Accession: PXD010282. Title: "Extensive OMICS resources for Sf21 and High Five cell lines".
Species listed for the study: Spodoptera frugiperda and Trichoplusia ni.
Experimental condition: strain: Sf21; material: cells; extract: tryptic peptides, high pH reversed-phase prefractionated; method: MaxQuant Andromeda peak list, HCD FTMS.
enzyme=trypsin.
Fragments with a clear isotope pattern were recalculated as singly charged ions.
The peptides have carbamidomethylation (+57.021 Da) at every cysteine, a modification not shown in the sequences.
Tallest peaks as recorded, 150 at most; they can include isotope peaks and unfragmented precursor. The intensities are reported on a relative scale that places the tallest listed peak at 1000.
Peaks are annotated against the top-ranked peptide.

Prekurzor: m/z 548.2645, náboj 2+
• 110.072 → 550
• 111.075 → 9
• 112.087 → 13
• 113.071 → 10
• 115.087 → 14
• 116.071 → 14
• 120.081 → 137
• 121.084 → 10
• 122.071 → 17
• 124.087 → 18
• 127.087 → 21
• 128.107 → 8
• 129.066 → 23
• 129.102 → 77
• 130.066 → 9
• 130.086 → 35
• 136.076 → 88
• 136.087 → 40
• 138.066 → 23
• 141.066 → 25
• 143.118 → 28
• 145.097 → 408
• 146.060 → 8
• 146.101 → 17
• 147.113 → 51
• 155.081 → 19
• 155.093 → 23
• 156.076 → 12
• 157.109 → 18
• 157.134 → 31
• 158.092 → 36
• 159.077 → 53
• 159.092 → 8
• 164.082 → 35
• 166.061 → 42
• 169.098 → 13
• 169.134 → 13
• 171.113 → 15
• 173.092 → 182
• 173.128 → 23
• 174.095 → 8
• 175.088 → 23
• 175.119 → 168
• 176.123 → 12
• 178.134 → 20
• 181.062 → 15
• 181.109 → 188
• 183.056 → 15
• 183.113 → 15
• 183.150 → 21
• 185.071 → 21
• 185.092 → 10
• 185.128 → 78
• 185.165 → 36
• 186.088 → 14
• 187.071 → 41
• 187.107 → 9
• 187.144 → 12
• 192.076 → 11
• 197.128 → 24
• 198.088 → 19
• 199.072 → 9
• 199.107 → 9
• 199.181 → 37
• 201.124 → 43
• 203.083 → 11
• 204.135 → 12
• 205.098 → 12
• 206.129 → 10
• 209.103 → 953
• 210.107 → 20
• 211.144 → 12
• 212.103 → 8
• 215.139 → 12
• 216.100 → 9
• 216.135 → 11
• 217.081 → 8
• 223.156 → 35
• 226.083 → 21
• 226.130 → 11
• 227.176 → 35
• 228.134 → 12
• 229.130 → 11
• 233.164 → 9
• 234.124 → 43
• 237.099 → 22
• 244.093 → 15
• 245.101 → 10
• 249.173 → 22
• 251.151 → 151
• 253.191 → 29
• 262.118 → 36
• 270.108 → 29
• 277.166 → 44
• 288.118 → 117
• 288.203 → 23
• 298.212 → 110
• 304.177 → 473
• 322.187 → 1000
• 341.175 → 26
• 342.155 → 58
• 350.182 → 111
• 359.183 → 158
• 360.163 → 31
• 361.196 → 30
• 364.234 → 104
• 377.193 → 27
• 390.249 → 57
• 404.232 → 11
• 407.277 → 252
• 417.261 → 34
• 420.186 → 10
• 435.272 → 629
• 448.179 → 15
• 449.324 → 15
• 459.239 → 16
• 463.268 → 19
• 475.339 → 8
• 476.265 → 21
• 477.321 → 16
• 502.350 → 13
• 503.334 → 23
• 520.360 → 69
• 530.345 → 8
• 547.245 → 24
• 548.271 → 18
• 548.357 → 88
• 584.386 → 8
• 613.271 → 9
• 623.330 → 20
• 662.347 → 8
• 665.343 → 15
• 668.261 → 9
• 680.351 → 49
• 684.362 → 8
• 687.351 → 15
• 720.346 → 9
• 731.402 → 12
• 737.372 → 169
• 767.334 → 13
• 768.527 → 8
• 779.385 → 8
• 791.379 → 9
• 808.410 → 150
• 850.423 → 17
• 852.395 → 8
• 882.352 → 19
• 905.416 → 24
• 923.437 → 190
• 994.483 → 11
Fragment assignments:
175.12: y(1)
377.19: y(2)
476.27: y(3)
623.33: y(4)
680.35: y(5)
737.37: y(6)
808.41: y(7)
923.44: y(8)
994.48: y(9)
173.09: b(2)
288.12: b(3)
157.11: y(1)-H2O
158.09: y(1)-NH3
359.18: y(2)-H2O
360.16: y(2)-NH3
459.24: y(3)-NH3
720.35: y(6)-NH3
791.38: y(7)-NH3
155.08: b(2)-H2O
270.11: b(3)-H2O
145.10: a(2)
186.09: int AGG
244.09: int DAG
262.12: int GGF
112.09: imm R-NH3
120.08: imm F
159.09: imm W
121.08: imm F isotope
146.10: a(2) isotope
174.10: b(2) isotope
176.12: y(1) isotope
Top candidate: TADAGGFVW[Oxidation]R
Est. probability: 75%
Measured neutral mass: 1094.514 Da